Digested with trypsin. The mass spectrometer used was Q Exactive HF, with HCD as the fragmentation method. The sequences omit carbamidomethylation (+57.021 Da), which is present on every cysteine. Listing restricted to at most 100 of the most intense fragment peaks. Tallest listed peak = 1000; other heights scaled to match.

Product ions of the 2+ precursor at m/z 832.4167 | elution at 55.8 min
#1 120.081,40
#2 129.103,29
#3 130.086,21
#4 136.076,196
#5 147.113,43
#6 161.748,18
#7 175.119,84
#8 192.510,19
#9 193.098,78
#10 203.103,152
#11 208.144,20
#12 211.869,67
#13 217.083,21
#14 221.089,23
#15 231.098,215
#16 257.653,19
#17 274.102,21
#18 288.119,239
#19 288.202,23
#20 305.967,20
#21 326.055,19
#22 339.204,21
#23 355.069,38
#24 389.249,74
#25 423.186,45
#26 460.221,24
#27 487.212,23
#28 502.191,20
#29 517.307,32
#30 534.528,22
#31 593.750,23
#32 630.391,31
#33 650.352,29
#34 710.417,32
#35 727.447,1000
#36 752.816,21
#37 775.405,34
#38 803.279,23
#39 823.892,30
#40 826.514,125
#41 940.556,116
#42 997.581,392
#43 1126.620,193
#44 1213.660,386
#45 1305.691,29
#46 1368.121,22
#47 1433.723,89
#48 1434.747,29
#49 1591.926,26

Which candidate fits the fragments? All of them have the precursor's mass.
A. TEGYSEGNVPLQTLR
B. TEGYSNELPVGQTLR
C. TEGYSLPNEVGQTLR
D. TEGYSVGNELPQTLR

Option A, TEGYSEGNVPLQTLR. The matched b and y ions number 14 for A, 9 for B, 9 for C and 10 for D.

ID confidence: very strong
Identified fragments:
ion	m/z
y1 +R	175.119
y2 +L	288.202
y3 +T	389.249
y4 +Q	517.307
y5 +L	630.391
y6 +P	727.447
y7 +V	826.514
y8 +N	940.556
y9 +G	997.581
y10 +E	1126.620
y11 +S	1213.660
y13 +GY	1433.723
b2 +TE	231.098
b3 +G	288.119
y6-NH3	710.417
a2	203.103
precursor-NH3^2+	823.892
internal SE	217.083
internal SEG	274.102
internal PLQ	339.204
immonium Y	136.076